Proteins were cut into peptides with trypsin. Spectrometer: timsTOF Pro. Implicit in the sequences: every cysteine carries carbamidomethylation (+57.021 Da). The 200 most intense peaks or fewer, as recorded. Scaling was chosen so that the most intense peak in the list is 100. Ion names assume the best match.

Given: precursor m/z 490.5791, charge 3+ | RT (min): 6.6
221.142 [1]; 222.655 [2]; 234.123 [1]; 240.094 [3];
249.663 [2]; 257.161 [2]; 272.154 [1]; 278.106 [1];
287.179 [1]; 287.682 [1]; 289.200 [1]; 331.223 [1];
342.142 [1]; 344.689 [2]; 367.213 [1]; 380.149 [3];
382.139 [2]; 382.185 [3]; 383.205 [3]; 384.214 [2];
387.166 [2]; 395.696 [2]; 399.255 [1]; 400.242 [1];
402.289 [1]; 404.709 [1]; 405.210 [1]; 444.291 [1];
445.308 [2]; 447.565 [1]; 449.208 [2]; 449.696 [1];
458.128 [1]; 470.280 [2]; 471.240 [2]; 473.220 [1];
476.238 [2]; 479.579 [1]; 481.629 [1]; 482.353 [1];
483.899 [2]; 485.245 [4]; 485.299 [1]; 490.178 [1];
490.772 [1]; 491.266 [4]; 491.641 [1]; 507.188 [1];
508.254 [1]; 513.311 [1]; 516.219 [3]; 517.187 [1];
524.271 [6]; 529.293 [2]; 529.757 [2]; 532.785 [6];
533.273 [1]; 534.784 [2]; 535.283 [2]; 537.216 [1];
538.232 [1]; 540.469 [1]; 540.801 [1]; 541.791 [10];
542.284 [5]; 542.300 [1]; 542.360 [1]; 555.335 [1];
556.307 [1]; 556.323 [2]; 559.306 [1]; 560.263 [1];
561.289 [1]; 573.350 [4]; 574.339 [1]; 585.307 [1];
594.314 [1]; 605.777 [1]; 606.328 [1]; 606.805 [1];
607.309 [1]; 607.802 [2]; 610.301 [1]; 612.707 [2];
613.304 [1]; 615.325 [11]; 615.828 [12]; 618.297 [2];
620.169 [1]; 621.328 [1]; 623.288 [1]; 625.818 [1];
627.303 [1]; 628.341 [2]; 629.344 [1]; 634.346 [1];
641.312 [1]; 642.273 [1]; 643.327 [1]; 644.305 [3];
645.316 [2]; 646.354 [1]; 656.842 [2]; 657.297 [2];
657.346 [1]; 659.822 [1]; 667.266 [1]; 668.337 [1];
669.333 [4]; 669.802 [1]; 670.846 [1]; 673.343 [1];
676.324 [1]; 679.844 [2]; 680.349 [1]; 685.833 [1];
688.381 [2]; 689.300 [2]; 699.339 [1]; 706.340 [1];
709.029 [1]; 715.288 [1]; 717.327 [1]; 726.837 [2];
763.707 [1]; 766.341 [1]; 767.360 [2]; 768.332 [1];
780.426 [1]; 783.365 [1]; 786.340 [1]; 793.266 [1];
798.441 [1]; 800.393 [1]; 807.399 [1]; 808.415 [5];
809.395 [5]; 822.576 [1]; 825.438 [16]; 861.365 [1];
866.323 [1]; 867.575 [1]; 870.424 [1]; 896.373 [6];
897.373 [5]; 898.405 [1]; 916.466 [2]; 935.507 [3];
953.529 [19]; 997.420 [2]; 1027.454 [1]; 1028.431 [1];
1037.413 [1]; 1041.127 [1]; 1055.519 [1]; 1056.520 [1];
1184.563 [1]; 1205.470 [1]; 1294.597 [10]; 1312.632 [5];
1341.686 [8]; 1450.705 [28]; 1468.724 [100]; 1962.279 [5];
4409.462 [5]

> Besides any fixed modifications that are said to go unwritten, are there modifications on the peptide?
Yes (cyclisation to pyroglutamate on the N-terminus).

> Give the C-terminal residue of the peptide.
R = arginine.

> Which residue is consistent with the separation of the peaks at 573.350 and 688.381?
The two peaks differ by 115.031; this matches aspartate (D), residue mass 115.027.

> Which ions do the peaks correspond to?
331.22 is y2 +RR | 222.66 is y3²⁺ +L | 573.35 is y4 +E | 287.18 is y4²⁺ | 688.38 is y5 +D | 344.69 is y5²⁺ | 825.44 is y6 +H | 953.53 is y7 +K | 541.79 is y8²⁺ +E | 615.33 is y9²⁺ +F | 679.84 is y10²⁺ +E | 517.19 is b4 | 555.34 is y4-H2O | 556.32 is y4-NH3 | 808.42 is y6-NH3 | 404.71 is y6-NH3²⁺ | 935.51 is y7-H2O | 532.79 is y8-H2O²⁺ | 533.27 is y8-NH3²⁺ | 606.33 is y9-H2O²⁺ | 606.81 is y9-NH3²⁺ | 670.85 is y10-H2O²⁺ | 382.14 is internal HDE | 405.21 is y6-NH3²⁺+i | 607.31 is y9-NH3²⁺+i | 615.83 is y9²⁺+i | 680.35 is y10²⁺+i

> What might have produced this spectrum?
[Gln->pyro-Glu]-QEFEKHDELRR (99%)